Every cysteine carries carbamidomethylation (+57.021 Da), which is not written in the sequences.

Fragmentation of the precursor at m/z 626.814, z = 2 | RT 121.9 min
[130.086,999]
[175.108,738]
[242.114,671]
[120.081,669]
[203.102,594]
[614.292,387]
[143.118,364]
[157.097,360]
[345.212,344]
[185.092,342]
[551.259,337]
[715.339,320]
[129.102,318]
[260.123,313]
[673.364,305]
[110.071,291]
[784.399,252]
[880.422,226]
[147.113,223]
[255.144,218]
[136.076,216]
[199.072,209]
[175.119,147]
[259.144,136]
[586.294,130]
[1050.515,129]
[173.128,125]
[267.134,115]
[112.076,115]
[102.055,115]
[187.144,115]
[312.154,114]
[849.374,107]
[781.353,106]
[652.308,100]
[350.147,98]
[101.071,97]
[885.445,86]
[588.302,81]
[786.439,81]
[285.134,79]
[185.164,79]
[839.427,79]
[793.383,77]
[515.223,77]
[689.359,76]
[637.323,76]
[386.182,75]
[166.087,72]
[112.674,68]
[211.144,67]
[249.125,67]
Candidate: TTGIVETHFTF
Certainty: 99%
Not ruled out: n/a
Mods: none | Elemental formula: C58H85N13O18 | Monoisotopic mass: 1251.6136 Da | Matched intensity: 45% | Peptide ends: one end was not made by the enzyme
Peak identities:
166.087,y1
267.134,y2
551.259,y4
652.308,y5
781.353,y6
880.422,y7
1050.515,y9
203.102,b2
260.123,b3
839.427,b8
249.125,y2-H2O
185.092,b2-H2O
242.114,b3-H2O
175.108,a2
285.134,int(HF)
386.182,int(THF)
515.223,int(ETHF)
102.055,imm E
110.071,imm H
120.081,imm F

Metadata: The sample originates from Mus musculus. Conditions of this sample: material: whole brain lysate immunoprecipitate; treatment: anti-Gαo IP, GDP; dose: 100 µM nucleotide; extract: gel plug in-gel tryptic digest. Enzyme: trypsin. Mass spectrometer: Q Exactive Plus.